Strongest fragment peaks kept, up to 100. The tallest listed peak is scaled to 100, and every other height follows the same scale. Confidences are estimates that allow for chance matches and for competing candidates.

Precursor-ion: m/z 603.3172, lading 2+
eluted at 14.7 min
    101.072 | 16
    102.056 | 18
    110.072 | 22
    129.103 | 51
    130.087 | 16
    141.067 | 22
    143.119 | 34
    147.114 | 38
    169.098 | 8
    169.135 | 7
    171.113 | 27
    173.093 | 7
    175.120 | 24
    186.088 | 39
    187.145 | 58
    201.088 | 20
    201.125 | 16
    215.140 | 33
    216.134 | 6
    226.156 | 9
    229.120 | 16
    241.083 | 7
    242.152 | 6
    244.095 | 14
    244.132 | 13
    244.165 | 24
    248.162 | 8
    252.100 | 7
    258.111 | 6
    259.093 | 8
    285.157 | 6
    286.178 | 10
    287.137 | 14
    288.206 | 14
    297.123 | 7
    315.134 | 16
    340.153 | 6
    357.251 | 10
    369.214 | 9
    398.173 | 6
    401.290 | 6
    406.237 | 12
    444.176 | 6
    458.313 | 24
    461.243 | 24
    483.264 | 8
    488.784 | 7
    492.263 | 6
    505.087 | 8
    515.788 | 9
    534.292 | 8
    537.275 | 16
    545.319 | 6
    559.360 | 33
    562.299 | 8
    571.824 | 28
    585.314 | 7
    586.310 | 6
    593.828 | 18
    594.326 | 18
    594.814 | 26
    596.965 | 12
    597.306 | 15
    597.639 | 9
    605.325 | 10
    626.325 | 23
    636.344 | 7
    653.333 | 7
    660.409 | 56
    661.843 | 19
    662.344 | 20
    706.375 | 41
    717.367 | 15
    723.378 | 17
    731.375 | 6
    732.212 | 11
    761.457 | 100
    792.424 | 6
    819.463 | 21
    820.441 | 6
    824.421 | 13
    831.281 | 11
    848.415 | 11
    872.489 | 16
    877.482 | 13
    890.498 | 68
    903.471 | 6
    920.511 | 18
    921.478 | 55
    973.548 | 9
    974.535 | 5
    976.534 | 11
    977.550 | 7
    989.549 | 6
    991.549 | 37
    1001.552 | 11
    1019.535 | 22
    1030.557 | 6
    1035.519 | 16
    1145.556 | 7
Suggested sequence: AVNPTSVMGTTK
P(correct): 99%
Elemental formula: C50H88N14O18S
Explained intensity: 21%
Bond coverage: 9 of 11
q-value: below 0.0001
Protein: Capsular polysaccharide biosynthesis protein CapD (DEACI_0264, A0A8S0W1N8)
Measured neutral mass: 1204.620 Da
Labelled peaks: 147.114 (y1 +K), 248.162 (y2 +T), 406.237 (y4 +GT), 537.275 (y5 +M), 636.344 (y6 +V), 723.378 (y7 +S), 824.421 (y8 +T), 921.478 (y9 +P), 461.243 (y9++), 1035.519 (y10 +N), 171.113 (b2 +AV), 285.157 (b3 +N), 483.264 (b5 +PT), 129.103 (y1-H2O), 130.087 (y1-NH3), 903.471 (y9-H2O), 143.119 (a2)
Likely also present: GGAEETTTGILR, charge 2, m/z 602.81; its peaks: 175.120 (y1), 186.088 (b3), 288.206 (y2), 315.134 (b4), 401.290 (y3), 444.176 (b5), 458.313 (y4), 559.360 (y5), 660.409 (y6), 761.457 (y7), 890.498 (y8)

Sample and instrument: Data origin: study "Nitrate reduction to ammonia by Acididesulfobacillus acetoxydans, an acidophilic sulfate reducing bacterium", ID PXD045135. The sample analysed here came from Acididesulfobacillus acetoxydans. The sample: strain: DSM 29876; material: cells; medium: anoxic basal medium with glycerol and yeast extract; time: mid-exponential phase; treatment: nitrate as electron acceptor (20 mM nitrate). Cleavage enzyme: trypsin. Fragmentation: HCD; instrument: Orbitrap Exploris 480.